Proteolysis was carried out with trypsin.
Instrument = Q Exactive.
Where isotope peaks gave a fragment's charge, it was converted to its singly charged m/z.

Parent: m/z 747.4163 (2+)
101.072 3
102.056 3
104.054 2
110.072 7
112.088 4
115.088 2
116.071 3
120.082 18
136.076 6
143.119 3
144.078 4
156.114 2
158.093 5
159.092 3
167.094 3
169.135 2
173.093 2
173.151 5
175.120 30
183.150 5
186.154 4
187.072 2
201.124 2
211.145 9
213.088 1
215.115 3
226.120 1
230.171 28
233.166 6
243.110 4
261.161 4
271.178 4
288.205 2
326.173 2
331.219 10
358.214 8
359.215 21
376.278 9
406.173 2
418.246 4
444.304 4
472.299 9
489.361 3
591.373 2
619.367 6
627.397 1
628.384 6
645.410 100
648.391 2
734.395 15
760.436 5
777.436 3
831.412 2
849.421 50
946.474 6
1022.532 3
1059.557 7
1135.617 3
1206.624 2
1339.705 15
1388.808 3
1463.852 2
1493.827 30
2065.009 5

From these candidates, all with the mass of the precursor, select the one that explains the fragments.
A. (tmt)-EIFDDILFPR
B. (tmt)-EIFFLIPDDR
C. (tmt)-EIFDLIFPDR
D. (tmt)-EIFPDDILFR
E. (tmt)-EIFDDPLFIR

E, which is (tmt)-EIFDDPLFIR. In terms of matched b and y ions, the counts are 10 for A, 6 for B, 8 for C, 8 for D and 14 for E.

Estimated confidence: 99%
Peaks accounted for:
mz,ion
102.056,E immonium
112.088,R-NH3 immonium
120.082,F immonium
158.093,y1-NH3
175.120,y1
183.150,int(PL-CO)
211.145,int(PL)
213.088,int(DP)
230.171,cleaved tag
233.166,int(IF-CO)
261.161,int(IF)
271.178,y2-NH3
288.205,y2
326.173,int(DPL)
331.219,a1
358.214,int(PLF)
359.215,b1
418.246,y3-NH3
444.304,a2
472.299,b2
591.373,a3
619.367,b3
628.384,y5-NH3
645.410,y5
734.395,b4
760.436,y6
831.412,b5-H2O
849.421,b5
946.474,b6
1022.532,y8
1059.557,b7
1135.617,y9
1206.624,b8
1493.827,prec